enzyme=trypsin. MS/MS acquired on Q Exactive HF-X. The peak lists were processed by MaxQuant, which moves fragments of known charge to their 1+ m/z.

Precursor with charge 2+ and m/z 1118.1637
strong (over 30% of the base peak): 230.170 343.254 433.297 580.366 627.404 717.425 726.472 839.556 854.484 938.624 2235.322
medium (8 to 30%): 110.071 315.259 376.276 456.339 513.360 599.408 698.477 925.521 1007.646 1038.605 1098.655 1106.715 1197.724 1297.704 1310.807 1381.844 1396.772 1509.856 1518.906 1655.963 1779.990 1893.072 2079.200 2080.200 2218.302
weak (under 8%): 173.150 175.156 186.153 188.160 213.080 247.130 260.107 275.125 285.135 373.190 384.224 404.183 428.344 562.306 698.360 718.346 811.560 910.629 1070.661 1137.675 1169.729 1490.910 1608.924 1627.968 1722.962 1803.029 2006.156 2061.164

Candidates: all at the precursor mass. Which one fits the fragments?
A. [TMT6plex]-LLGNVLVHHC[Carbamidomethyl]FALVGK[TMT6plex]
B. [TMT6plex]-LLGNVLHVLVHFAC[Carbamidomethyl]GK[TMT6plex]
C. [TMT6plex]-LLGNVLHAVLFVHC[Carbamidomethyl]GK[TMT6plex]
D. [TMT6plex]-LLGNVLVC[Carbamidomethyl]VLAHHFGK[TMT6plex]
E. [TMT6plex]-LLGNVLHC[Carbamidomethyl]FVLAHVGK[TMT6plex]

The answer is [TMT6plex]-LLGNVLVC[Carbamidomethyl]VLAHHFGK[TMT6plex], option D. Totals of matched b and y ions: 17 for A, 15 for B, 15 for C, 29 for D and 15 for E.

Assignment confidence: 99%
Peak annotations: 2235.322 = p; 717.425 = y4; 230.170 = tag ion; 580.366 = y3; 343.254 = b1; 627.404 = b4; 839.556 = b6; 726.472 = b5; 938.624 = b7; 854.484 = y5; 433.297 = y2; 456.339 = b2; 1098.655 = b8; 1381.844 = b11; 1297.704 = y9; 1310.807 = b10; 925.521 = y6; 315.259 = a1; 1197.724 = b9; 110.071 = imm(H); 698.477 = a5; 1509.856 = y11; 1038.605 = y7; 513.360 = b3; 1396.772 = y10; 1518.906 = b12; 1779.990 = y14; 1893.072 = y15; 1655.963 = b13; 599.408 = a4; 376.276 = y1; 1137.675 = y8; 1627.968 = a13; 1803.029 = b14; 1490.910 = a12; 428.344 = a2; 1608.924 = y12; 275.125 = int HH; 373.190 = int LVC[Carbamidomethyl]; 1070.661 = a8; 285.135 = int HF; 1169.729 = a9; 811.560 = a6; 247.130 = int HH-CO; 260.107 = int VC[Carbamidomethyl]; 1722.962 = y13; 910.629 = a7; 384.224 = int LGNV